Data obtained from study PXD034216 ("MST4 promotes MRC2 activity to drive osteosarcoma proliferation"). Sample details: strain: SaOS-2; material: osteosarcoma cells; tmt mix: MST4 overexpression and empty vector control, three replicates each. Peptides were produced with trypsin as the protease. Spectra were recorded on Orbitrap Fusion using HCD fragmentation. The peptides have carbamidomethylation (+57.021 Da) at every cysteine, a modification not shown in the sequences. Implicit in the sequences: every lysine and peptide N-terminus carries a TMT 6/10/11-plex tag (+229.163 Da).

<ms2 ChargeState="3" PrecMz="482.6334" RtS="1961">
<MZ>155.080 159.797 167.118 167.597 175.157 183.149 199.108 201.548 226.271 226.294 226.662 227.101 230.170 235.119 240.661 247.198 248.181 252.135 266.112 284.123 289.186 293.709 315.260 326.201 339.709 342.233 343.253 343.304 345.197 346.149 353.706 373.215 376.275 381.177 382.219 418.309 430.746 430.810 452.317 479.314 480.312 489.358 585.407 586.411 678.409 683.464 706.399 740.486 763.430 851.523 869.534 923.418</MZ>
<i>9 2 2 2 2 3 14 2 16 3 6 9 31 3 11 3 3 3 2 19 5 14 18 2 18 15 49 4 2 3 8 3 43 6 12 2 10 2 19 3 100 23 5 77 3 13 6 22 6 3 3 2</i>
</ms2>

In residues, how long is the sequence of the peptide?
9 residues.

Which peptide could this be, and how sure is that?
{"IHPEGPPLK": "secure"}

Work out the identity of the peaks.
155.08 int. GP
199.11 int. PE-CO
227.10 int. PE
230.17 cleaved tag
235.12 int. HP
240.66 b2(2+)
252.14 int. GPP
266.11 int. PEG-H2O
284.12 int. PEG
289.19 b3(2+)
293.71 y3(2+)
315.26 a1
342.23 y4(2+)
343.25 b1
353.71 b4(2+)
373.22 b5-H2O(2+)
376.28 y1
381.18 int. PEGP
382.22 b5(2+)
430.75 b6(2+)
452.32 a2
480.31 b2
489.36 y2
586.41 y3
678.41 a4
683.46 y4
706.40 b4
740.49 y5
763.43 b5
851.52 y6-H2O
869.53 y6

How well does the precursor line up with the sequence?
The error is -1.7 ppm, given a calculated m/z of 482.6342.

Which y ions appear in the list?
y1, y2, y3, y4, y5 and y6.